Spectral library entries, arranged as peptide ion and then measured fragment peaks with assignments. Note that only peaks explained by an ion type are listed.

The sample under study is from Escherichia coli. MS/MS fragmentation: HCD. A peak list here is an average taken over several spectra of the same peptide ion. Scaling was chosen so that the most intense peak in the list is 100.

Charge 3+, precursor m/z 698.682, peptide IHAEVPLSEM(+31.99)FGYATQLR
102.055	17	immonium E
110.072	23	immonium H
120.081	84	immonium F
136.076	64	immonium Y
175.119	37	y1
183.150	15	int(PL-CO)
199.071	9	int(SE-H2O)
211.144	12	int(PL)
217.082	12	int(SE)
251.151	22	b2
288.204	17	y2
322.188	9	b3
324.181	14	b6++
380.113	20	int(SEM(+31.99))
416.262	13	y3
437.214	16	int(HAEV)
451.229	18	b4
479.752	9	b9-H2O++
517.310	46	y4
550.298	92	b5
588.346	84	y5
590.249	12	int(PLSEM(+31.99))
734.375	8	y6-NH3
751.407	40	y6
760.439	29	b7
808.434	100	y7
829.458	10	b8-H2O
847.470	13	b8
955.500	49	y8
976.505	13	b9
1118.532	26	y9
1139.540	15	b10
1343.645	10	b12
Estimated confidence: very strong

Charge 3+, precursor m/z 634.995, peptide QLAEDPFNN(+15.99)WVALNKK
102.055	12	immonium E
120.081	37	immonium F
129.102	100	y1-H2O
130.087	13	y1-NH3
147.113	21	y1
214.155	26	a2
242.150	9	b2
316.114	12	int(AED)
389.251	12	y3
502.335	10	y4
539.246	31	b5-H2O
573.373	32	y5
625.338	9	y10++
629.317	9	p-NH3+++
672.442	15	y6
673.865	50	y11++
731.375	13	y12++
988.556	9	y8
1102.600	9	y9
Estimated confidence: very strong